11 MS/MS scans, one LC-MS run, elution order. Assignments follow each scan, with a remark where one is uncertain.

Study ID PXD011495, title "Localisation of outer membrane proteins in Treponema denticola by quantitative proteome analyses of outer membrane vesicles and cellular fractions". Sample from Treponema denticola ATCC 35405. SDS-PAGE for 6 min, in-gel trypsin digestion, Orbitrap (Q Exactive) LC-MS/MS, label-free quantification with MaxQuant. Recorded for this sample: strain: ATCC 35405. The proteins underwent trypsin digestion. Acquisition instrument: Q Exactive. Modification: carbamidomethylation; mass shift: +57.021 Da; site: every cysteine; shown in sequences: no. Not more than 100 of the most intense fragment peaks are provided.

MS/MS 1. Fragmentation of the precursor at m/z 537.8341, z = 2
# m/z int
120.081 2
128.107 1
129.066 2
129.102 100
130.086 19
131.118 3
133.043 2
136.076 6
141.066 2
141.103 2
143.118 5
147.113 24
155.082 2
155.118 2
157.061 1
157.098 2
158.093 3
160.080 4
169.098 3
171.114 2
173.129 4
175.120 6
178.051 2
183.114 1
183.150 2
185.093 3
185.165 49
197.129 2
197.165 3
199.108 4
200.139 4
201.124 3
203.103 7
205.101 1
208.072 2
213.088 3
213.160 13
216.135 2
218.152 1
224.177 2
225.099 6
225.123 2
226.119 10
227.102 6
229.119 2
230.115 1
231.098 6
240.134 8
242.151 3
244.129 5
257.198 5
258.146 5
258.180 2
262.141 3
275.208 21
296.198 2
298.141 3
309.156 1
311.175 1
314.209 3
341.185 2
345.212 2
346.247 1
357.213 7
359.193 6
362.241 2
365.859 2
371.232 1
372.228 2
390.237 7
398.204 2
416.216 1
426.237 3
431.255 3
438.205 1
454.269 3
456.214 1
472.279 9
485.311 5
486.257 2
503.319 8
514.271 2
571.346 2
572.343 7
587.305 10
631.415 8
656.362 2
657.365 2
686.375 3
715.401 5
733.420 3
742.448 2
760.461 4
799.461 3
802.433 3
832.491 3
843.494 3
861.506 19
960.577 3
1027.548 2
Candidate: LVTEKIDKK as its M+1 isotope
Match confidence: very high
Mods: none
Explained intensity: 60%
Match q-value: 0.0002
Identified fragments:
129.102 y1-H2O
185.165 a2
147.113 y1
275.208 y2
861.506 y7
130.086 y1-NH3
213.160 b2
472.279 y8-NH3^2
503.319 y4
631.415 y5
390.237 y3
357.213 internal-KID
359.193 internal-TEK
485.311 y4-H2O
257.198 y2-H2O
760.461 y6
431.255 y7^2
314.209 b3
960.577 y8
799.461 b7
843.494 y7-H2O
296.198 b3-H2O
372.228 y3-H2O
341.185 internal-TEK-H2O
571.346 b5
486.257 internal-EKID
742.448 y6-H2O
258.180 y2-NH3
371.232 internal-EKI

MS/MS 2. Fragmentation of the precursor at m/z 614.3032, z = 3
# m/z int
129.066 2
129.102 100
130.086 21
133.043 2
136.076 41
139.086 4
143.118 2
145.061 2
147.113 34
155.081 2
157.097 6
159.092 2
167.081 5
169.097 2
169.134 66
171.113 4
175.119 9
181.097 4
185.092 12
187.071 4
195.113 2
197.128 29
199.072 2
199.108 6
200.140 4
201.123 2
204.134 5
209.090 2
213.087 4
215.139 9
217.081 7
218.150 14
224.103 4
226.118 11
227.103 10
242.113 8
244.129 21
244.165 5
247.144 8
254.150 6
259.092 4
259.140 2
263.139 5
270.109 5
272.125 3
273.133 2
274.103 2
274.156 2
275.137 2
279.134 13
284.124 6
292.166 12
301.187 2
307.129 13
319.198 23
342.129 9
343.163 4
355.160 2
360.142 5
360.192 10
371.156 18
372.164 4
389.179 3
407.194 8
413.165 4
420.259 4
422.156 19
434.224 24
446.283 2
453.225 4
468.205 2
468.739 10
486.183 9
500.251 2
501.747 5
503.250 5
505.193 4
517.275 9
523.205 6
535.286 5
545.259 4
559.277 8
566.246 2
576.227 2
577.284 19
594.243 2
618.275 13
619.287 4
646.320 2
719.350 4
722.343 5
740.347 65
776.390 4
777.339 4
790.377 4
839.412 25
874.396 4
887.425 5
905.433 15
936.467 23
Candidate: KYKDPSGEPVYE[Methyl]DTAK
Match confidence: high
Mods: methylation on E12
Precursor mass error: -0.7 ppm
Explained intensity: 83%
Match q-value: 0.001
Identified fragments:
129.102 y1-H2O
169.134 internal-PV-CO
740.347 y6
136.076 immonium Y
147.113 y1
197.128 internal-PV
839.412 y7
434.224 y4
936.467 y8
319.198 y3
244.129 internal-KD
130.086 y1-NH3
422.156 internal-YE[Methyl]D
577.284 y5
371.156 internal-PSGE
905.433 b8
218.150 y2
307.129 internal-YE[Methyl]
618.275 internal-PVYE[Methyl]D
279.134 internal-YE[Methyl]-CO
185.092 internal-PS
292.166 b2
227.103 internal-EP
468.739 y8^2
360.192 b6^2
517.275 b4-H2O
342.129 internal-E[Methyl]DT-H2O
559.277 y5-H2O
407.194 internal-YKD
242.113 internal-PSG
217.081 internal-DT
199.108 internal-EP-CO
157.097 internal-PS-CO
523.205 internal-YE[Methyl]DT
284.124 internal-GEP
167.081 internal-PS-H2O
360.142 internal-E[Methyl]DT
535.286 b4
501.747 b9^2
887.425 b8-H2O
263.139 internal-VY
503.250 internal-PVYE[Methyl]
722.343 y6-H2O
187.071 internal-GE
213.087 internal-DP
224.103 internal-PSG-H2O
420.259 b3
453.225 b8^2
259.092 internal-E[Methyl]D
200.140 y2-H2O
776.390 b7
301.187 y3-H2O
209.090 internal-EP-H2O
274.156 b2-H2O
199.072 internal-DT-H2O
275.137 b2-NH3
259.140 b4-H2O^2
274.103 internal-SGE
145.061 internal-SG
201.123 y2-NH3

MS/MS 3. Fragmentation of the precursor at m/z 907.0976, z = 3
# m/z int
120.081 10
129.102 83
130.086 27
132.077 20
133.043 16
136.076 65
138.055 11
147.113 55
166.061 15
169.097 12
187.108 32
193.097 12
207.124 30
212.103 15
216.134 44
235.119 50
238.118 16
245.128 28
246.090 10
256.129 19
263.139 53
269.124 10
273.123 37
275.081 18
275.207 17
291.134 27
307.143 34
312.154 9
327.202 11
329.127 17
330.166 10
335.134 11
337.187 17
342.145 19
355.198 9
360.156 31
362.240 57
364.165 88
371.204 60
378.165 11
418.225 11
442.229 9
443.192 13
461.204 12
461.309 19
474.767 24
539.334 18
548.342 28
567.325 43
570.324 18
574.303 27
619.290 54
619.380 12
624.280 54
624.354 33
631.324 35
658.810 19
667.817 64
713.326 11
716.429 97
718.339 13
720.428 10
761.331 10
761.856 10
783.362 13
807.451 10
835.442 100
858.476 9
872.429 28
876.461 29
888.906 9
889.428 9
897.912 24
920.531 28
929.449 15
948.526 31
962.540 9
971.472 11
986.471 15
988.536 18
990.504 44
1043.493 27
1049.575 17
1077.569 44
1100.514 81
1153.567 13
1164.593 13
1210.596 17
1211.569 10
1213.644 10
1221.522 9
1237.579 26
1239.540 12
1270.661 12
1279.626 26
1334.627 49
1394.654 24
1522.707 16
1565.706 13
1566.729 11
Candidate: DVRPVGPNLESDDNGYNCPASVSKK as its M+1 isotope
Match confidence: very high
Mods: only the fixed ones
Explained intensity: 47%
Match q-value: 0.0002
Identified fragments:
835.442 b8
716.429 y7
129.102 y1-H2O
136.076 immonium Y
371.204 b3
362.240 y3
147.113 y1
990.504 y9
1077.569 b10
567.325 b5
187.108 a2
948.526 b9
876.461 y8
548.342 y5
920.531 a9
130.086 y1-NH3
1279.626 b12
474.767 b9^2
1394.654 b13
256.129 internal-PAS
461.309 y4
539.334 a5
570.324 internal-PASVSK
1049.575 a10
275.207 y2
329.127 internal-CPA
1210.596 y11
133.043 immonium C(cam)
238.118 internal-PAS-H2O
1164.593 b11
1565.706 b15
783.362 b15^2
1153.567 y10
619.380 y6
335.134 internal-NGY
418.225 b8^2
807.451 a8
330.166 internal-LES
269.124 internal-GPN
355.198 internal-PASV
312.154 internal-LES-H2O
442.229 internal-PASVS

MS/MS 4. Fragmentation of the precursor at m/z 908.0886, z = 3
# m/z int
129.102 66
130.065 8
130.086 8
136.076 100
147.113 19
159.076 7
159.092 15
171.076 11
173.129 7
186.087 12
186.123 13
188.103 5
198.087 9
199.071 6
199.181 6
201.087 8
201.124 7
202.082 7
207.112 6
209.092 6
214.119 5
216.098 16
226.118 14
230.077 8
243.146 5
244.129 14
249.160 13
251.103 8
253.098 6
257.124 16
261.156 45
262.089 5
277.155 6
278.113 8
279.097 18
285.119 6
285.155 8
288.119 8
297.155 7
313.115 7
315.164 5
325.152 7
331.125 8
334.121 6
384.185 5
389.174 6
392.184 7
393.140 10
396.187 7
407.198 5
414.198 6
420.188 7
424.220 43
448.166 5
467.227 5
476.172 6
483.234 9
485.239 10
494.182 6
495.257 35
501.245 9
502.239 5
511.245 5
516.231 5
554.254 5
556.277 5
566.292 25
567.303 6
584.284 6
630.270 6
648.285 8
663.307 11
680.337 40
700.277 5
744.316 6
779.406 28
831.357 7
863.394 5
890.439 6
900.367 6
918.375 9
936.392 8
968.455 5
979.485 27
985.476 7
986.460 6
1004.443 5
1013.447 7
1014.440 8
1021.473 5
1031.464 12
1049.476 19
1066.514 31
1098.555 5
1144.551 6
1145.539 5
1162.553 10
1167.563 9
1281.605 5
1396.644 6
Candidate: EGKWM[Oxidation]NSSLIYDNTSAEVNAAYNK as its M+1 isotope
Match confidence: very high
Mods: oxidation on M5
Explained intensity: 83%
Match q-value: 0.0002
Identified fragments:
136.076 immonium Y
129.102 y1-H2O
261.156 y2
424.220 y3
680.337 y6
495.257 y4
1066.514 y10
779.406 y7
979.485 y9
566.292 y5
1049.476 b9
147.113 y1
279.097 internal-YD
216.098 internal-NT
257.124 internal-NAA
159.092 immonium W
244.129 y2-NH3
249.160 internal-IY-CO
186.123 internal-GK
186.087 internal-NA
1031.464 b9-H2O
663.307 b11^2
393.140 internal-YDN
1162.553 b10
198.087 internal-NT-H2O
483.234 b4-H2O
1167.563 y11
918.375 b8-H2O
501.245 b4
331.125 internal-DNT
130.086 y1-NH3
285.155 internal-VNA
251.103 internal-YD-CO
278.113 internal-YN
230.077 internal-DN
936.392 b8
288.119 internal-SAE
201.087 internal-AE
648.285 b5
201.124 internal-SL
159.076 a2
420.188 internal-NAAY
202.082 internal-NS
173.129 internal-SL-CO
831.357 b7-H2O
392.184 internal-IYD
297.155 b3-H2O
313.115 internal-DNT-H2O
985.476 b9-CH4SO
744.316 b6-H2O
1144.551 b10-H2O
334.121 internal-WM[Oxidation]
630.270 b5-H2O
584.284 y11^2
890.439 y8-H2O
1396.644 y13
277.155 internal-IY
414.198 internal-AEVN
1281.605 y12
214.119 internal-VN
1098.555 b10-CH4SO
1145.539 b10-NH3
243.146 y2-H2O
188.103 internal-NT-CO
448.166 internal-WM[Oxidation]N
407.198 y3-NH3
516.231 b9-H2O^2
1021.473 b18^2
315.164 b3

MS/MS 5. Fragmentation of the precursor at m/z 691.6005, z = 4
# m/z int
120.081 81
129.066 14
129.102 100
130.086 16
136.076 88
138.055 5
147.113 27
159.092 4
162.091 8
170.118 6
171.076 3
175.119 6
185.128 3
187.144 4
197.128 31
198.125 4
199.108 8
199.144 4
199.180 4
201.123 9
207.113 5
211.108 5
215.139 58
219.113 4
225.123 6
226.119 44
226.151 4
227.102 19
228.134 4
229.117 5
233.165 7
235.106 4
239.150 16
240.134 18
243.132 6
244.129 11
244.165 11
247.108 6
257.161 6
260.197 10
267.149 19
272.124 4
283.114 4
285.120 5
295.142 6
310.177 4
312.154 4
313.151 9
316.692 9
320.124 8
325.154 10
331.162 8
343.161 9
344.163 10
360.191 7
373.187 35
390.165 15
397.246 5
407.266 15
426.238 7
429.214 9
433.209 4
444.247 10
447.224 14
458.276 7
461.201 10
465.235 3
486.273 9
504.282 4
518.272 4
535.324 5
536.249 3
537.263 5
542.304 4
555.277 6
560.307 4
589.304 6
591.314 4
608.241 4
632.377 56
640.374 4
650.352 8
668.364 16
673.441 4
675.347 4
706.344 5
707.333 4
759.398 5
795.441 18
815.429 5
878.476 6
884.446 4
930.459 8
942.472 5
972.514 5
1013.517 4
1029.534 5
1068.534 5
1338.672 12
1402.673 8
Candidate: EISDKIFDGVQKPEYAM[Oxidation]YPQFIK as its M+1 isotope
Match confidence: high
Mods: oxidation on M17
Explained intensity: 59%
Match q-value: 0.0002
Identified fragments:
129.102 y1-H2O
136.076 immonium Y
120.081 immonium F
215.139 a2
632.377 y5
373.187 internal-PQF
147.113 y1
795.441 y6
130.086 y1-NH3
668.364 b6-H2O
407.266 y3
390.165 internal-PEY
1338.672 y11-CH4SO
444.247 internal-ISDK
461.201 internal-PEYA
260.197 y2
486.273 internal-PQFI
313.151 internal-SDK-H2O
316.692 y5^2
1402.673 y11
331.162 internal-SDK
930.459 b8-H2O
320.124 internal-FDG
243.132 b2
225.123 b2-H2O
878.476 y7-CH4SO
555.277 b5-H2O
815.429 b7-H2O
942.472 y7
535.324 y4
272.124 internal-DGV
312.154 b3-H2O
504.282 internal-DKIF
1013.517 y8
608.241 internal-PEYAM[Oxidation]
433.209 internal-IFDG
675.347 precursor-CH4SO^4
536.249 internal-YPQF

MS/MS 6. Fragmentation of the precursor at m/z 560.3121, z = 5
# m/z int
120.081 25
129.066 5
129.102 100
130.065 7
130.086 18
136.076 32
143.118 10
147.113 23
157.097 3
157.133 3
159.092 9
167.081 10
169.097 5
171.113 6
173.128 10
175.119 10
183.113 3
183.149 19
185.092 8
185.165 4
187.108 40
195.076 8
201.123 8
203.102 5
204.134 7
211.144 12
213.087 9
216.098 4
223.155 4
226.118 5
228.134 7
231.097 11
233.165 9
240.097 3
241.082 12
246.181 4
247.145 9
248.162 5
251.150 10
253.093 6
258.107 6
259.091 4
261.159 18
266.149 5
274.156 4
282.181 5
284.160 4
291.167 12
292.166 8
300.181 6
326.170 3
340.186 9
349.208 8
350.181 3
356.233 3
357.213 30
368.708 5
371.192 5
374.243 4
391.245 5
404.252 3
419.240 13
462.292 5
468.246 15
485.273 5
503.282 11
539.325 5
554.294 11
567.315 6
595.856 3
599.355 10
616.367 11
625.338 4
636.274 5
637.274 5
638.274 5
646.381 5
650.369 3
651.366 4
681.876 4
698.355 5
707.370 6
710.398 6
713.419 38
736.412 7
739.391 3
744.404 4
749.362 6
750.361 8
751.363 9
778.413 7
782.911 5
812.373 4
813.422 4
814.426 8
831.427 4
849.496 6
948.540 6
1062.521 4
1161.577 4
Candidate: KYPAIHPLDSWSKYPSVLPLEQVK as its M+2 isotope
Match confidence: high
Mods: none
Explained intensity: 41%
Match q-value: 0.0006
Identified fragments:
129.102 y1-H2O
713.419 y6
136.076 immonium Y
357.213 y6^2
147.113 y1
130.086 y1-NH3
468.246 internal-PLEQ
419.240 internal-PAIH
616.367 y5
503.282 y4
159.092 immonium W
340.186 internal-PLE
292.166 b2
710.398 b6
567.315 internal-PLEQV
371.192 internal-LEQ
266.149 internal-PSV-H2O
698.355 b12^2
282.181 internal-PAI
485.273 y4-H2O
246.181 y2
274.156 b2-H2O
374.243 y3
284.160 internal-PSV
326.170 internal-PLD

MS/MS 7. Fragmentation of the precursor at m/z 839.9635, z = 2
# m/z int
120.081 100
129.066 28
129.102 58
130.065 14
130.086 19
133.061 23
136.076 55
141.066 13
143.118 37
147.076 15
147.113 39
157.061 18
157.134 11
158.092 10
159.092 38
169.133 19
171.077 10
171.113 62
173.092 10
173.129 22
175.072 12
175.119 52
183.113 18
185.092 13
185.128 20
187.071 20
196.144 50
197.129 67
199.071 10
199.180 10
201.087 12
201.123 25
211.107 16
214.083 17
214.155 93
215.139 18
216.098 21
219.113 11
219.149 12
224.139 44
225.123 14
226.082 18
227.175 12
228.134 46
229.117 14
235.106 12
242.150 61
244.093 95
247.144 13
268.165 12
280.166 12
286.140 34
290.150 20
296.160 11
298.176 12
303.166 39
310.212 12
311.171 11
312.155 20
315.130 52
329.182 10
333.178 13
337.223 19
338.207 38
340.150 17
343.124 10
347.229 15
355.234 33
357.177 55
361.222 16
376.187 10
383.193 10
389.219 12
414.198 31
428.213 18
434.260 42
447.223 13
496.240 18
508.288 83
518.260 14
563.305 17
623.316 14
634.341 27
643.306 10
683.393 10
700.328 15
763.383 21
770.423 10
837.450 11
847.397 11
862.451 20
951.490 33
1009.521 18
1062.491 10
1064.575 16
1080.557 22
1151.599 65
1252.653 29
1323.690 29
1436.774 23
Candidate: QLLATSINTLDFSVR as its M+1 isotope
Match confidence: very high
Mods: none
Explained intensity: 32%
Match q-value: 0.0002
Identified fragments:
120.081 immonium F
214.155 a2
508.288 y4
1151.599 y10
242.150 b2
175.119 y1
224.139 b2-H2O
338.207 b3-NH3
355.234 b3
951.490 y8
1252.653 y11
1323.690 y12
1436.774 y13
337.223 b3-H2O
361.222 y3
1064.575 y9
623.316 y5
225.123 b2-NH3
837.450 y7
311.171 internal-INT-H2O
329.182 internal-INT
376.187 internal-LDF
158.092 y1-NH3

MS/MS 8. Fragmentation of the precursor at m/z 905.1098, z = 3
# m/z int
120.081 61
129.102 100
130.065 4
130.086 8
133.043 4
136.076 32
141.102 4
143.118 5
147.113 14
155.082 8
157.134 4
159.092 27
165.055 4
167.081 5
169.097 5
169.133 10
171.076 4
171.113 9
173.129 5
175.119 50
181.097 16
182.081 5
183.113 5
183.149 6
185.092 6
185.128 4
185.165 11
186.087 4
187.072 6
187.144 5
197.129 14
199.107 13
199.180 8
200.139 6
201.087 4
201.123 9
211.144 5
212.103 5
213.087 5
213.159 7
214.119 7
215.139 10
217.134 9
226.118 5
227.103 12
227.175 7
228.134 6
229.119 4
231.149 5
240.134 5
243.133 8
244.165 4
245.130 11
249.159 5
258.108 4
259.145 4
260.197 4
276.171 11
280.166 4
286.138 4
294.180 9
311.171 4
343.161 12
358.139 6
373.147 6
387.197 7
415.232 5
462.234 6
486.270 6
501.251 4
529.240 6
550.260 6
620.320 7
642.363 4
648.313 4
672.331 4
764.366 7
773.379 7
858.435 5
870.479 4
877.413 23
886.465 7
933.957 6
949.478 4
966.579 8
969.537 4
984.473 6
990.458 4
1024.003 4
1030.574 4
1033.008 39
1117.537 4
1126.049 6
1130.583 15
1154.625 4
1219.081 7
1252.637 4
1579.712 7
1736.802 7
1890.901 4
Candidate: FKGEWPTLPEMFEITAERYPDR as its M+1 isotope
Match confidence: high
Mods: none
Explained intensity: 36%
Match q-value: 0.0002
Identified fragments:
120.081 immonium F
175.119 y1
1033.008 y17^2
136.076 immonium Y
159.092 immonium W
877.413 y14^2
276.171 b2
1219.081 y20^2
1736.802 y14-NH3
764.366 y12^2
620.320 a5
387.197 y3
1126.049 y18^2
933.957 y15^2
550.260 y4
984.473 y16^2
462.234 b4
990.458 y8-NH3
1024.003 y17-H2O^2
648.313 b5
1117.537 y18-NH3^2
259.145 b2-NH3

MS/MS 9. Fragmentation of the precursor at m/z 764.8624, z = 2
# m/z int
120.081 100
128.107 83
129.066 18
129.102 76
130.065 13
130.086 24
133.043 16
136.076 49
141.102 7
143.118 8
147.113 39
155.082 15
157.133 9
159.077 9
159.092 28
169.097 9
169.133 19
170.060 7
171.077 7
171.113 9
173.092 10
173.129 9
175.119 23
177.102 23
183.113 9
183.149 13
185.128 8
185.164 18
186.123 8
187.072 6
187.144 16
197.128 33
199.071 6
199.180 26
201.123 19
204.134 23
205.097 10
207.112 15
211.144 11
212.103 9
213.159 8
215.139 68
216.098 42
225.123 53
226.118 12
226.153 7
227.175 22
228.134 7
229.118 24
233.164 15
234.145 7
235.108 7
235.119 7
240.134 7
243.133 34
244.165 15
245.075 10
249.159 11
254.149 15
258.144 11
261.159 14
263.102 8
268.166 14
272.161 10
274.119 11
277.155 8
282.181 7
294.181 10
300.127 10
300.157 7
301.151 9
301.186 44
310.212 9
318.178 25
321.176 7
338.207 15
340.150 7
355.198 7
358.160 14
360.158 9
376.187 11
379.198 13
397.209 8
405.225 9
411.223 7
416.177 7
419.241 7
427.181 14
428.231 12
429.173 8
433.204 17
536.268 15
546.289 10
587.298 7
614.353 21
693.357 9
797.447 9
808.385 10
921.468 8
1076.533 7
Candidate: [Acetyl]-LSDSYLDFLDNGK
Match confidence: high
Mods: acetylation on the N-terminus
Precursor mass error: +0.6 ppm
Explained intensity: 42%
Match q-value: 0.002
Identified fragments:
120.081 immonium F
128.107 a1
129.102 y1-H2O
215.139 a2
225.123 b2-H2O
136.076 immonium Y
147.113 y1
243.133 b2
318.178 y3
130.086 y1-NH3
204.134 y2
433.204 y4
358.160 b3
427.181 b4-H2O
376.187 internal-LDF
546.289 y5
808.385 y7
693.357 y6
301.151 y3-NH3
921.468 y8
186.123 y2-H2O
416.177 y4-NH3
340.150 b3-H2O

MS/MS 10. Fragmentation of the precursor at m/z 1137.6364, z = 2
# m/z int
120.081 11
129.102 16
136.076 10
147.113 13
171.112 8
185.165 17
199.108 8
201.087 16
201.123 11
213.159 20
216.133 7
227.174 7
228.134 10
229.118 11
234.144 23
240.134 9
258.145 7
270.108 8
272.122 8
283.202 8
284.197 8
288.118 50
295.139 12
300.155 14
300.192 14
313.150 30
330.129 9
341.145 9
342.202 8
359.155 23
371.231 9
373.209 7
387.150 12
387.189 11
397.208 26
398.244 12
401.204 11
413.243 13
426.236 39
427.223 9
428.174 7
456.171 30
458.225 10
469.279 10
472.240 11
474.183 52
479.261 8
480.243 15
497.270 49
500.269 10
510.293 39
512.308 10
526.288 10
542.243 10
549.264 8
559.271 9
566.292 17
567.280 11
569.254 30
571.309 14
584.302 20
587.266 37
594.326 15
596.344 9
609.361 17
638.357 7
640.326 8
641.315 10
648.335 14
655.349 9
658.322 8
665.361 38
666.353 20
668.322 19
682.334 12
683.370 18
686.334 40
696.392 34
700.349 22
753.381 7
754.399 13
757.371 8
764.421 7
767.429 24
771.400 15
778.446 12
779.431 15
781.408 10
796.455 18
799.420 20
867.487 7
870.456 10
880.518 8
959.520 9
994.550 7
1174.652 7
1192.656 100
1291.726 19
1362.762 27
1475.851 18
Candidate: VLSGE[Methyl]ADIIAVPTNLASVLYSK
Match confidence: moderate
Identified fragments:
1192.656 y11
288.118 internal-SGE[Methyl]
497.270 internal-PTNLA
686.334 b7
426.236 internal-PTNL
510.293 y4
696.392 y6
313.150 internal-PTN
1362.762 y13
397.208 y3
767.429 y7
234.144 y2
359.155 internal-SGE[Methyl]A
584.302 internal-PTNLAS
799.420 b8
213.159 b2
1291.726 y12
668.322 b7-H2O
1475.851 y14
185.165 a2
609.361 y5
129.102 y1-H2O
300.155 internal-ADI
300.192 b3
571.309 b6
147.113 y1
413.243 internal-ADII
387.150 internal-GE[Methyl]AD
295.139 internal-PTN-H2O
401.204 internal-LSGE[Methyl]
781.408 b8-H2O
500.269 b5
136.076 immonium Y
240.134 internal-LSG-H2O
371.231 internal-LASV
330.129 internal-E[Methyl]AD
270.108 internal-SGE[Methyl]-H2O
342.202 internal-DII
880.518 y8
272.122 internal-GE[Methyl]A
284.197 internal-IAV
1174.652 y11-H2O
994.550 y9
258.145 internal-LSG
216.133 y2-H2O

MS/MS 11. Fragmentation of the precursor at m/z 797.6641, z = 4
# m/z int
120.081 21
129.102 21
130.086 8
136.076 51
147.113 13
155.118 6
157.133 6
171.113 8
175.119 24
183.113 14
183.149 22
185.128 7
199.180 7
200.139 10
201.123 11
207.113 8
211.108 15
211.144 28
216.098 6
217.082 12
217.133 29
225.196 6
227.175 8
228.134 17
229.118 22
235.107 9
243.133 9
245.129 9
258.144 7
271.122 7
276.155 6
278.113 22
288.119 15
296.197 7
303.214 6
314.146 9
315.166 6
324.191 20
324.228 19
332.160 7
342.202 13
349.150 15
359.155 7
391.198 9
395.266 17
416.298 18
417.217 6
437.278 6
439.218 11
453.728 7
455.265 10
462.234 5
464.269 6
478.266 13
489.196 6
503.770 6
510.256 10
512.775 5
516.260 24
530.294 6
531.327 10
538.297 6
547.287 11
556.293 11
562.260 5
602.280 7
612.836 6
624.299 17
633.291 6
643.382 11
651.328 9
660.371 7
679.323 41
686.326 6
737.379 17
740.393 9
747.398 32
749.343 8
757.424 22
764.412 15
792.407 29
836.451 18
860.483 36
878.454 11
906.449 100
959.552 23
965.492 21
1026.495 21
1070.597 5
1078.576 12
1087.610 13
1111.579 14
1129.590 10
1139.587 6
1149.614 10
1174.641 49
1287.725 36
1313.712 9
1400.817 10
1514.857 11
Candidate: MRVEYINPFSEAAYNILSQVLSEDIKR as its M+2 isotope
Match confidence: very high
Mods: none
Explained intensity: 59%
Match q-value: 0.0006
Identified fragments:
906.449 b7
136.076 immonium Y
1174.641 y10
679.323 b5
860.483 y7
1287.725 y11
747.398 y6
217.133 internal-PF-CO
792.407 b6
516.260 b4
175.119 y1
959.552 y8
278.113 internal-YN
229.118 internal-VE
120.081 immonium F
416.298 y3
228.134 internal-IN
764.412 a6
211.108 internal-VE-H2O
349.150 internal-AYN
288.119 internal-SEA
183.113 internal-LS-H2O
1087.610 y9
217.082 internal-SE
1514.857 y13
201.123 internal-LS
878.454 a7
200.139 y3-NH3^2
531.327 y4
1400.817 y12
245.129 internal-PF
235.107 internal-FS
651.328 a5
391.198 internal-YIN
227.175 internal-IL
207.113 internal-FS-CO
359.155 internal-SEAA
453.728 b7^2
332.160 internal-PFS
199.180 internal-IL-CO
660.371 y5
271.122 b2-NH3
216.098 internal-SQ
315.166 internal-SQV
303.214 y2
462.234 internal-AYNI